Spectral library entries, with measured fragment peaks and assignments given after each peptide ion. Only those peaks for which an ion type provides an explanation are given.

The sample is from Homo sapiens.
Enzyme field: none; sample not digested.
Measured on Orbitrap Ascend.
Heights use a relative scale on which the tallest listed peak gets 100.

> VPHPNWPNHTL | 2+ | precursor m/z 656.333
110.071 [50] "imm H";
197.129 [6] "b2";
212.103 [8] "int(PN)";
233.150 [9] "y2";
235.119 [38] "int(PH)";
316.177 [10] "b3-H2O";
334.188 [42] "b3";
349.162 [6] "int(HPN)";
370.209 [6] "y3";
489.745 [14] "y8^2";
531.753 [8] "b9-NH3^2";
581.303 [13] "y5";
597.793 [9] "y10-H2O^2";
731.362 [12] "b6";
746.342 [9] "int(PNWPNH)";
767.386 [17] "y6";
881.429 [16] "y7";
942.460 [48] "b8";
960.467 [17] "y8-H2O";
978.482 [75] "y8";
1079.517 [100] "b9";
1097.534 [97] "y9-H2O";
1115.541 [71] "y9";
1180.565 [48] "b10";
1212.595 [38] "y10"
How sure: almost certain, 99%

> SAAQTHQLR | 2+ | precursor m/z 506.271
131.082 [7] "a2";
159.077 [5] "b2";
175.119 [4] "y1";
230.113 [2] "b3";
288.203 [3] "y2";
382.713 [3] "y6-H2O^2";
383.208 [5] "y6-NH3^2";
416.264 [2] "y3";
418.232 [3] "y7-H2O^2";
462.754 [3] "y8^2";
553.320 [12] "y4";
654.369 [22] "y5";
782.427 [13] "y6";
853.464 [30] "y7";
1011.536 [100] "p"
How sure: almost certain, 99%

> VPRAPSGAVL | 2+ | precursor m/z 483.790
132.102 [6] "y1";
197.129 [1] "b2";
231.170 [7] "y2";
608.353 [1] "b6";
665.373 [7] "b7";
708.415 [20] "a8";
736.411 [100] "b8";
770.454 [1] "y8";
807.487 [18] "a9";
835.483 [25] "b9";
867.506 [4] "y9"
How sure: almost certain, 99%